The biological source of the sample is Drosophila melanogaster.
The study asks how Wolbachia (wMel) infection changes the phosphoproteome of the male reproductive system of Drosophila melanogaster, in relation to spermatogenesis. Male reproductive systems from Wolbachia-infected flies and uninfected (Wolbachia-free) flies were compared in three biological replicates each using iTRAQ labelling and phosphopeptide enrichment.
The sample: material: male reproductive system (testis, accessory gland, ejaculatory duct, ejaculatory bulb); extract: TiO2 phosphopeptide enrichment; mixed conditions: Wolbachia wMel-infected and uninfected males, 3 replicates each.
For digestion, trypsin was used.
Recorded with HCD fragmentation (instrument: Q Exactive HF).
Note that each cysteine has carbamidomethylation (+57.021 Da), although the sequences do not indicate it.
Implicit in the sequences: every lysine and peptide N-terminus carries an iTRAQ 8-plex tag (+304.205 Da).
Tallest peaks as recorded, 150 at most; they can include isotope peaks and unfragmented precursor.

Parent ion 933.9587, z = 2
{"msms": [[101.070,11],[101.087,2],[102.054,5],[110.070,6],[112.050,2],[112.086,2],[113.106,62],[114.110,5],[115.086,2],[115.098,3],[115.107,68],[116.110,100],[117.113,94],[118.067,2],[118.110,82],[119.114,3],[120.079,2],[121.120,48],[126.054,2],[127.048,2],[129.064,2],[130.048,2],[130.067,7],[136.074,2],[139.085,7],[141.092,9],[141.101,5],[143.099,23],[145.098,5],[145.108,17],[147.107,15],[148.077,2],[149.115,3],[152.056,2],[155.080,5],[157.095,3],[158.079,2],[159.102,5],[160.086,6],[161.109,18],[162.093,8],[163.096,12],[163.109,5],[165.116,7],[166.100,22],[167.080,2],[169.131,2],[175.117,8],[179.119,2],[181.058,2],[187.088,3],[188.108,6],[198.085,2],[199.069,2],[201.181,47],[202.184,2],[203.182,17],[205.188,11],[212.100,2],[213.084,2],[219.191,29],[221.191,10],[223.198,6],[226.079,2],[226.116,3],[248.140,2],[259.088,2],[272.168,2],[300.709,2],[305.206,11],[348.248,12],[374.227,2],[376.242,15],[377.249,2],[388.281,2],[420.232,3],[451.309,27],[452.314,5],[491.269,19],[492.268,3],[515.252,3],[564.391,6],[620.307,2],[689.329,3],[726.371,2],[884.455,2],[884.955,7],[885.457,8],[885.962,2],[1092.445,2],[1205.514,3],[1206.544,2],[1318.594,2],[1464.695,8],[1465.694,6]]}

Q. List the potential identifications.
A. ADES[Phospho]CENLIK - 0.99

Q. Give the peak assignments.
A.
- y1 +K, 451.31
- y2 +I, 564.39
- b1 +A, 376.24
- b2 +D, 491.27
- b3 +E, 620.31
- b4-H3PO4, 689.33
- b7-H3PO4, 1092.45
- b8-H3PO4, 1205.51
- b9-H3PO4, 1318.59
- a1, 348.25
- p-H3PO4^2+, 884.96
- imm. E, 102.05
- whole tag, 305.21
- reporter, 113.11
- reporter, 114.11
- reporter, 115.11
- reporter, 116.11
- reporter, 117.11
- reporter, 118.11
- reporter, 119.11
- reporter, 121.12
- b1 iso1, 377.25
- y1 iso1, 452.31
- b2 iso1, 492.27
- p-H3PO4^2+ iso1, 885.46
- p-H3PO4^2+ iso2, 885.96